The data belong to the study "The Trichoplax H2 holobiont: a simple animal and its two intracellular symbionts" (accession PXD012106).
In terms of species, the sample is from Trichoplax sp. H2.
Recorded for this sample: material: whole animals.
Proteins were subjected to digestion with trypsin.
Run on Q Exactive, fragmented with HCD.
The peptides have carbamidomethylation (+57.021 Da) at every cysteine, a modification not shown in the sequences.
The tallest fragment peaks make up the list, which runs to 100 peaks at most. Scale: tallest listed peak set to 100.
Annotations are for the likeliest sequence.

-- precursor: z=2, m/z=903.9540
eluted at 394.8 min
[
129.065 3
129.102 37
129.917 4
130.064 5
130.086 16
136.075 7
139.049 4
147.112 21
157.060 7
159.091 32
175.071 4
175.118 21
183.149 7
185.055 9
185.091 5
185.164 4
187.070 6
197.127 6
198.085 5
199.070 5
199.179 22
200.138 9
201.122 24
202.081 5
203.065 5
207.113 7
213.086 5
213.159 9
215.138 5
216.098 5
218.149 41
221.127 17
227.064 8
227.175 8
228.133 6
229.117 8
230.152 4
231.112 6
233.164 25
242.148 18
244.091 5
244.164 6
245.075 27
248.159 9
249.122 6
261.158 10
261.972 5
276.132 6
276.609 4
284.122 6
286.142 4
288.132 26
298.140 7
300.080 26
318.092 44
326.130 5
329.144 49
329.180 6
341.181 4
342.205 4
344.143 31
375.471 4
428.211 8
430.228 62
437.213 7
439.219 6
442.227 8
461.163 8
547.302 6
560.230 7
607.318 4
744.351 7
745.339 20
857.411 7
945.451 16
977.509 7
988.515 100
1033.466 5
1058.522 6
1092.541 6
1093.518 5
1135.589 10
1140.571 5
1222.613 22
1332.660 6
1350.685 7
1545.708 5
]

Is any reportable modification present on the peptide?
No, none.

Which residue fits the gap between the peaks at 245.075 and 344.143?
With a residue mass of 99.068, valine (V) matches the gap of 99.068.

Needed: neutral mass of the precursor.
M = (m/z − 1.00728) × 2 = 1805.893 Da.

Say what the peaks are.
175.118,y1
437.213,y3
607.318,y5
988.515,y9
1135.589,y10
1222.613,y11
1350.685,y12
245.075,b2
344.143,b3
1332.660,y12-18
227.064,b2-18
326.130,b3-18
439.219,b4-18
329.180,internal-LQS

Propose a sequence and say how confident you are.
1. EDVLQSFPGLNGLFDR, secure

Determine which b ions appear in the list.
b2 and b3.

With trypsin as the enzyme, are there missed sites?
None were missed.

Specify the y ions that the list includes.
y1, y3, y5, y9, y10, y11 and y12.

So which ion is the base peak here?
m/z 988.515 is due to y9, that is, the last 9 residues (PGLNGLFDR), charge 1+.